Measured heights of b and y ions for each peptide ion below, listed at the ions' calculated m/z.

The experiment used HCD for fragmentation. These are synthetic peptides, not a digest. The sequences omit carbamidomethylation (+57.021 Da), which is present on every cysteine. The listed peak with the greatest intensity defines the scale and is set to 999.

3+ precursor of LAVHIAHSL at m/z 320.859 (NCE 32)
110.071	999	Imm-H
132.102	142	y_1+
185.128	38	b_2+
219.134	226	y_2+
270.661	5	y_5++
339.190	281	y_6++
356.193	211	y_3+
388.724	23	y_7++
415.238	5	b_8++
421.256	148	b_4+
424.243	4	y_8++
427.230	187	y_4+
534.340	10	b_5+
540.314	107	y_5+
605.377	7	b_6+
677.373	79	y_6+
776.441	4	y_7+

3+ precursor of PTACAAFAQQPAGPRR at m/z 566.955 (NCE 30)
175.119	140	y_1+
199.108	240	b_2+
270.145	91	b_3+
327.196	47	y_6++
430.175	32	b_4+
490.773	88	y_9++
564.307	165	y_10++
599.826	297	y_11++
635.344	380	y_12++
653.384	53	y_6+
715.359	559	y_13++
719.318	46	b_7+
750.878	999	y_14++
801.402	838	y_15++

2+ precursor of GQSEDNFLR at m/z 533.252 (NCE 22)
175.119	94	y_1+
186.087	570	b_2+
273.119	101	b_3+
288.203	58	y_2+
435.271	36	y_3+
440.712	63	y_7++
504.741	32	y_8++
517.189	17	b_5+
549.314	44	y_4+
664.341	148	y_5+
793.384	198	y_6+
880.416	999	y_7+
891.384	16	b_8+

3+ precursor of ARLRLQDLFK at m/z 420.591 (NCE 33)
147.113	80	y_1+
228.146	10	b_2+
249.169	14	b_4++
294.181	28	y_2+
305.711	9	b_5++
369.740	30	b_6++
407.265	12	y_3+
427.254	999	b_7++
460.272	1	y_7++
483.796	150	b_8++
497.331	1	b_4+
516.814	7	y_8++
522.292	7	y_4+
557.330	60	b_9++
610.415	5	b_5+
650.351	2	y_5+
738.473	2	b_6+
763.435	1	y_6+
853.500	4	b_7+
966.584	5	b_8+

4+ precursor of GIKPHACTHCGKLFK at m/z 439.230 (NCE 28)
147.113	189	y_1+
171.113	76	b_2+
267.163	211	b_5++
334.836	139	b_9+++
376.710	145	y_6++
407.265	63	y_3+
407.867	153	y_10+++
453.553	66	y_11+++
485.904	389	y_12+++
487.580	105	b_13+++
501.751	94	b_9++
528.603	999	y_13+++
533.319	75	b_5+
536.603	118	b_14+++
575.778	110	y_9++
592.382	150	y_5+
610.277	89	b_11++
611.297	190	y_10++
679.826	224	y_11++
728.353	225	y_12++
752.412	102	y_6+

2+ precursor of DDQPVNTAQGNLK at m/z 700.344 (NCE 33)
147.113	111	y_1+
231.061	441	b_2+
260.197	67	y_2+
359.120	260	b_3+
374.240	41	y_3+
431.261	196	y_4+
456.173	86	b_4+
521.288	311	y_10++
555.241	32	b_5+
559.320	165	y_5+
630.357	244	y_6+
731.405	227	y_7+
770.332	16	b_7+
845.448	563	y_8+
944.516	184	y_9+
1041.569	999	y_10+

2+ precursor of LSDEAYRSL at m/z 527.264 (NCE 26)
132.102	21	y_1+
201.123	349	b_2+
219.134	46	y_2+
316.150	93	b_3+
375.235	106	y_3+
418.201	44	b_7++
445.193	67	b_4+
461.717	37	b_8++
470.722	42	y_8++
516.230	42	b_5+
538.298	370	y_4+
609.336	485	y_5+
679.293	10	b_6+
738.378	321	y_6+
835.394	98	b_7+
853.405	999	y_7+
922.427	120	b_8+
940.437	839	y_8+

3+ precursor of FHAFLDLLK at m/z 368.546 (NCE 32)
147.113	396	y_1+
187.144	14	y_3++
260.197	351	y_2+
285.135	671	b_2+
356.172	999	b_3+
373.281	130	y_3+
488.308	264	y_4+
503.240	222	b_4+
601.392	21	y_5+
616.324	22	b_5+
731.351	23	b_6+

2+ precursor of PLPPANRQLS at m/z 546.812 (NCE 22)
106.050	2	y_1+
211.144	68	b_2+
219.134	1	y_2+
308.197	8	b_3+
393.217	5	y_7++
441.743	999	y_8++
498.285	10	y_9++
785.426	31	y_7+
882.479	127	y_8+

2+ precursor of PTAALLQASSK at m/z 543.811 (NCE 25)
147.113	261	y_1+
199.108	586	b_2+
270.145	236	b_3+
341.182	360	b_4+
454.266	216	b_5+
520.273	427	y_5+
633.357	749	y_6+
746.441	433	y_7+
817.478	314	y_8+
888.515	999	y_9+
989.563	337	y_10+

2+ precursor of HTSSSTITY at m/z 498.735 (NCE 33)
182.081	999	y_1+
239.114	300	b_2+
283.129	899	y_2+
326.146	37	b_3+
408.198	120	b_8++
413.178	78	b_4+
500.210	84	b_5+
601.258	579	b_6+
714.342	282	b_7+
815.389	76	b_8+